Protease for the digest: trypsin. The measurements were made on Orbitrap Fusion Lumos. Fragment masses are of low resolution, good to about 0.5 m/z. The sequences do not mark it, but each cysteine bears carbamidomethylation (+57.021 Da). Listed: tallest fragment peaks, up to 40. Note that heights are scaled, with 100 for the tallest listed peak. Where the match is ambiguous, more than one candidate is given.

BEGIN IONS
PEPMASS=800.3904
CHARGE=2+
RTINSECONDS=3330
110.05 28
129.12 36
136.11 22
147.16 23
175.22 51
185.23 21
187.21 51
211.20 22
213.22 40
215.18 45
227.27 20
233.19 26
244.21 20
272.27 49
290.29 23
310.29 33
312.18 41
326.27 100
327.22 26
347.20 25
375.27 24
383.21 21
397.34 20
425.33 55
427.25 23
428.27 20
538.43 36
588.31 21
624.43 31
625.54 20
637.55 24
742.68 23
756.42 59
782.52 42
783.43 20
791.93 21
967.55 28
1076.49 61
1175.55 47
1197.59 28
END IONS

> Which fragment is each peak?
[(312.18, "y2"), (425.33, "y3"), (624.43, "y5"), (967.55, "y8"), (1197.59, "y10"), (233.19, "b2"), (290.29, "b3"), (1175.55, "b11"), (215.18, "b2-H2O"), (375.27, "a4"), (110.05, "immonium H")]

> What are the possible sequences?
MTGLTEDDLAQIRH
Posterior probability: 99%

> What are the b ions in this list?
b2, b3 and b11.

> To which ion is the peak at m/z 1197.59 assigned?
mz=1197.59; ion=y10; description=the last 10 residues (TEDDLAQIRH), charge 1+